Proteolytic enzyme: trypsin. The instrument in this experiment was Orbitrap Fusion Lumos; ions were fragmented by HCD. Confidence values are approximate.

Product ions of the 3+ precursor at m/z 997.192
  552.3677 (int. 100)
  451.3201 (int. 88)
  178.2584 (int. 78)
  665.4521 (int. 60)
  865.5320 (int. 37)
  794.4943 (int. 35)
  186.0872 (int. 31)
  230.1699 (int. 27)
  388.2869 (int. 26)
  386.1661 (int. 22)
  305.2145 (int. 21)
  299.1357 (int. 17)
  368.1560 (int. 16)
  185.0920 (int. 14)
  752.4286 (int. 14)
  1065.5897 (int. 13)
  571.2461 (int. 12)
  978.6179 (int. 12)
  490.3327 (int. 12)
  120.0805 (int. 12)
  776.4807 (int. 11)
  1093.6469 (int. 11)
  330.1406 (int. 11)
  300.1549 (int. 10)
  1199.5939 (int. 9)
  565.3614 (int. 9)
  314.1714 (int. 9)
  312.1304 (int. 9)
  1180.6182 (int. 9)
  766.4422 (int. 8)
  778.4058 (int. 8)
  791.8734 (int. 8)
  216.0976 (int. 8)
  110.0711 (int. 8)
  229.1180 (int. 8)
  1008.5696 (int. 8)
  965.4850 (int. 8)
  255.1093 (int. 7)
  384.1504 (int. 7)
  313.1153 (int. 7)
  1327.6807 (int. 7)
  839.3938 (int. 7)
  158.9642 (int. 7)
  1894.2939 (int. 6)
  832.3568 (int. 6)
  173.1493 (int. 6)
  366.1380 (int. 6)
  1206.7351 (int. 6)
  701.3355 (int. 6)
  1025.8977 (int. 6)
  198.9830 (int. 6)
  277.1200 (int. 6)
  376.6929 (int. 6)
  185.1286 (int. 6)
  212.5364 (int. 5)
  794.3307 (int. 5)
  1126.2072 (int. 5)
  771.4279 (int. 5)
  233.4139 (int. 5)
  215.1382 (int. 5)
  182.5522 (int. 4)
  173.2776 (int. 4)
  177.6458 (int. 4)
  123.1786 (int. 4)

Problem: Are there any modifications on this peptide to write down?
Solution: Yes, modified as follows: acetylation on the N-terminus, a TMTpro tag on K11 and a TMTpro tag on K22.

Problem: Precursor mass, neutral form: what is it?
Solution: The expression (m/z − 1.00728) × 3 evaluates to 2988.554 Da.

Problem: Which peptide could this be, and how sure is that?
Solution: [+42.0106]-AANSQGNFDGK[+304.2071]FEALDLAELTK[+304.2071]
Confidence: probable, 90%
Not ruled out: -

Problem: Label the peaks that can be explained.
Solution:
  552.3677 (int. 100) [y(2)]
  451.3201 (int. 88) [y(1)]
  178.2584 (int. 78) [n/a]
  665.4521 (int. 60) [y(3)]
  865.5320 (int. 37) [y(5)]
  794.4943 (int. 35) [y(4)]
  186.0872 (int. 31) [internal-AN]
  230.1699 (int. 27) [n/a]
  388.2869 (int. 26) [n/a]
  386.1661 (int. 22) [b(4)]
  305.2145 (int. 21) [tag ion]
  299.1357 (int. 17) [b(3)]
  368.1560 (int. 16) [b(4)-H2O]
  185.0920 (int. 14) [b(2)]
  752.4286 (int. 14) [internal-FDGK[+304.2071]]
  1065.5897 (int. 13) [n/a]
  571.2461 (int. 12) [b(6)]
  978.6179 (int. 12) [y(6)]
  490.3327 (int. 12) [internal-GK[+304.2071]]
  120.0805 (int. 12) [immonium F]
  776.4807 (int. 11) [y(4)-H2O]
  1093.6469 (int. 11) [y(7)]
  330.1406 (int. 11) [internal-NSQ]
  300.1549 (int. 10) [internal-ALD]
  1199.5939 (int. 9) [n/a]
  565.3614 (int. 9) [n/a]
  314.1714 (int. 9) [internal-EAL]
  312.1304 (int. 9) [internal-NSQ-H2O]
  1180.6182 (int. 9) [n/a]
  766.4422 (int. 8) [internal-GK[+304.2071]FE]
  778.4058 (int. 8) [n/a]
  791.8734 (int. 8) [n/a]
  216.0976 (int. 8) [internal-SQ]
  110.0711 (int. 8) [n/a]
  229.1180 (int. 8) [internal-LD]
  1008.5696 (int. 8) [n/a]
  965.4850 (int. 8) [n/a]
  255.1093 (int. 7) [n/a]
  384.1504 (int. 7) [n/a]
  313.1153 (int. 7) [n/a]
  1327.6807 (int. 7) [n/a]
  839.3938 (int. 7) [n/a]
  158.9642 (int. 7) [n/a]
  1894.2939 (int. 6) [n/a]
  832.3568 (int. 6) [b(8)]
  173.1493 (int. 6) [n/a]
  366.1380 (int. 6) [n/a]
  1206.7351 (int. 6) [y(8)]
  701.3355 (int. 6) [n/a]
  1025.8977 (int. 6) [n/a]
  198.9830 (int. 6) [n/a]
  277.1200 (int. 6) [internal-FE]
  376.6929 (int. 6) [n/a]
  185.1286 (int. 6) [internal-AL]
  212.5364 (int. 5) [n/a]
  794.3307 (int. 5) [n/a]
  1126.2072 (int. 5) [n/a]
  771.4279 (int. 5) [n/a]
  233.4139 (int. 5) [n/a]
  215.1382 (int. 5) [internal-LT]
  182.5522 (int. 4) [n/a]
  173.2776 (int. 4) [n/a]
  177.6458 (int. 4) [n/a]
  123.1786 (int. 4) [n/a]

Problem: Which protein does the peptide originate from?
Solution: FUN14 domain-containing protein 2 (Fundc2, Q9D6K8), residues 2 to 23.

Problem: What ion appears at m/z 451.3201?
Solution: m/z 451.3201 = y(1); the last residue (K), charge 1+.